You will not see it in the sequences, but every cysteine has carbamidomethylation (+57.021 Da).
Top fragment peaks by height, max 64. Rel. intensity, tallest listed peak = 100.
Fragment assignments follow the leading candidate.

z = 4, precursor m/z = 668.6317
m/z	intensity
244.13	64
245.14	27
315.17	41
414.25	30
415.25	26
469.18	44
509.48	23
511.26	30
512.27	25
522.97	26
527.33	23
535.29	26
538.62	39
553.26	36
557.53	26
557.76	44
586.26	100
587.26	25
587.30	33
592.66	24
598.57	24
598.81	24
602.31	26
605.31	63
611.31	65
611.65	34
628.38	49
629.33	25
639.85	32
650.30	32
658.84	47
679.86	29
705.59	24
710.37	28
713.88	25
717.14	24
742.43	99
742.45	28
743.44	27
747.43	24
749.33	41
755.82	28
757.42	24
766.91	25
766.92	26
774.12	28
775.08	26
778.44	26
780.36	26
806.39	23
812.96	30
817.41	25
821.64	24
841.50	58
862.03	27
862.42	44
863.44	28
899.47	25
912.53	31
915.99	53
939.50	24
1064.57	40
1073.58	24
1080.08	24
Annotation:
- 244.13: y2+
- 315.17: y3+
- 414.25: y4+
- 469.18: b5-H2O+
- 527.33: y5+
- 553.26: b11++
- 586.26: b6+
- 587.26: b6+ isotope
- 602.31: b12++
- 611.31: b18+++ or y6-NH3+
- 628.38: y6+
- 629.33: y6+ isotope
- 658.84: b13++
- 713.88: b14-H2O++
- 742.43: y7+
- 749.33: b7+
- 757.42: b15-H2O++
- 766.92: b15++
- 812.96: y16++
- 841.50: y8+
- 862.42: b8+
- 863.44: b8+ isotope
- 912.53: y9+
- 915.99: b18++
- 1073.58: b21++
Likeliest peptide: DGDKAVYLGKGVLKSVEAVNTIVAPK, probability 0.99
Calculated mass: 2670.4956 Da
Explained intensity: 49%
Cleavages seen: 16 of 25
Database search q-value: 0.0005
Protein: phosphopyruvate hydratase (eno02, Q9LEK7)
Measured neutral mass: 2670.498 Da
Order not fixed by the main ion series: D1-V6, G9-K10, K14-S15, V16-E17, P25-K26

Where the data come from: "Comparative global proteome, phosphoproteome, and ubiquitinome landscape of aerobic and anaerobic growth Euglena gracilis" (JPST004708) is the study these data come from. The analysed material came from Euglena gracilis. The sample: strain: NIES-48; material: cells; treatment: anaerobic (sealed, dark, no shaking, 2 days); medium: nitrogen-free modified Cramer-Myers medium pH 3.5; extract: K-epsilon-GG ubiquitin remnant peptide enrichment; method: timsTOF HT, 60 min gradient, DDA. Protease: trypsin. Fragments were measured at unit resolution, so match them within 0.5 m/z.